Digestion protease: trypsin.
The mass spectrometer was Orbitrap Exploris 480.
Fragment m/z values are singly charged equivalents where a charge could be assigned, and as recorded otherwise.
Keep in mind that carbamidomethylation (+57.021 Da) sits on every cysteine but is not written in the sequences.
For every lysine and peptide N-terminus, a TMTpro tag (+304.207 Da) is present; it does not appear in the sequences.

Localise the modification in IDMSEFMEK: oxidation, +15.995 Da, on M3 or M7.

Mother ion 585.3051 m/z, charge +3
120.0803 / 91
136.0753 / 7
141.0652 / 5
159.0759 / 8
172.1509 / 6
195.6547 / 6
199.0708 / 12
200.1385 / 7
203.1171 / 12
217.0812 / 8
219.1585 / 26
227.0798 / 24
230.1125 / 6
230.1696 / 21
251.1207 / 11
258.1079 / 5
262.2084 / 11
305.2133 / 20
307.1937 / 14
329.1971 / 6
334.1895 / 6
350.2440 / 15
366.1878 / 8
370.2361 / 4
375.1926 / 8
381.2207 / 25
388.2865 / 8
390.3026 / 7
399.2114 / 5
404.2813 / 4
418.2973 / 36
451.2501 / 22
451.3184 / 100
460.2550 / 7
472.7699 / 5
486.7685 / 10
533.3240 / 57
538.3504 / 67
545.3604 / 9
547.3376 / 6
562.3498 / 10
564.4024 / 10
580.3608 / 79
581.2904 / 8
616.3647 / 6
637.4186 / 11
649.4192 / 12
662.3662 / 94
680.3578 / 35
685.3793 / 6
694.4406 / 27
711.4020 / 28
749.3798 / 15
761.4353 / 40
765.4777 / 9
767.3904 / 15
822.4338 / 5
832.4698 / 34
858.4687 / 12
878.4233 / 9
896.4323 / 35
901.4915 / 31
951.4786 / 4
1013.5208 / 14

With the modification at M3, the peptide reads IDM[+15.9949]SEFMEK. Checked against b3 at 680.3578, y3 at 711.4020 and b5 at 896.4323: M3 fits, no fit for M7.

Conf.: 0.99
Marked peaks: immonium F at 120.0803, internal SE-H2O at 199.0708, internal SE at 217.0812, whole tag at 305.2133, a1 at 390.3026, b1 at 418.2973, y1 at 451.3184, b2 at 533.3240, y2-H2O at 562.3498, y2 at 580.3608, b3-CH4SO at 616.3647, b3 at 680.3578, y3 at 711.4020, b4-H2O at 749.3798, b4 at 767.3904, y4 at 858.4687, b5-H2O at 878.4233, b5 at 896.4323